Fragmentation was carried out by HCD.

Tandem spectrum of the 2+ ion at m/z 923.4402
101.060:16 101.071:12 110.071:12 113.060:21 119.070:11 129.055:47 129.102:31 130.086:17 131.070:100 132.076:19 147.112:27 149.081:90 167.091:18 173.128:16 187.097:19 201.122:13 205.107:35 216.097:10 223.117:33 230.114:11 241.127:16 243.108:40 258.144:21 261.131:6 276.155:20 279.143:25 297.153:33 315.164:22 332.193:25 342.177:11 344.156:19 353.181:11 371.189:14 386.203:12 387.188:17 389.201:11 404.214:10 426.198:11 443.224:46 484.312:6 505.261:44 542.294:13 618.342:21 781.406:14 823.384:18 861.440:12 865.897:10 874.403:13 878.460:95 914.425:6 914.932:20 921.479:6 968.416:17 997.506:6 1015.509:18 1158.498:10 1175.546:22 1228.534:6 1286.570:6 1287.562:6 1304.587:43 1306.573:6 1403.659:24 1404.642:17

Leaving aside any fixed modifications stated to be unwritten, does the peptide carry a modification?
Reportable modification: yes; carbamidomethylation on C7.

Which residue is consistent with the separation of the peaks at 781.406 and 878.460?
The gap comes to 97.054. The residue that fits is proline (P), residue mass 97.053.

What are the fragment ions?
101.07 = immonium Q | 110.07 = immonium H | 129.10 = y1-H2O | 130.09 = y1-NH3 | 147.11 = y1 | 173.13 = a2 | 201.12 = b2 | 216.10 = int(TN) | 230.11 = int(TQ) | 243.11 = int(NQ) | 258.14 = y2-H2O | 276.16 = y2 | 297.15 = b3-H2O | 315.16 = b3 | 342.18 = int(NQV) | 344.16 = int(TNQ) | 386.20 = y3-H2O | 387.19 = y3-NH3 | 404.21 = y3 | 426.20 = b4-NH3 | 443.22 = b4 | 505.26 = y4 | 542.29 = b5 | 618.34 = y5 | 781.41 = y6 | 823.38 = y13^2+ | 861.44 = y7-NH3 | 878.46 = y7 | 914.43 = parent-H2O^2+ | 914.93 = parent-NH3^2+ | 968.42 = b8 | 997.51 = y8-H2O | 1015.51 = y8 | 1175.55 = y9 | 1228.53 = b10 | 1286.57 = y10-H2O | 1287.56 = y10-NH3 | 1304.59 = y10 | 1403.66 = y11

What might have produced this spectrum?
VTNQVEC(+57.02)HPYLTQEK
Probability correct: 0.99

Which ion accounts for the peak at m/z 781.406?
m/z 781.406 is labelled y6, which refers to the last 6 residues (YLTQEK), charge 1+.

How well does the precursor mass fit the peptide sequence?
Error in ppm: -3.7 (calculated m/z 923.4436).

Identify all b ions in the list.
b2, b3, b4, b5, b8 and b10.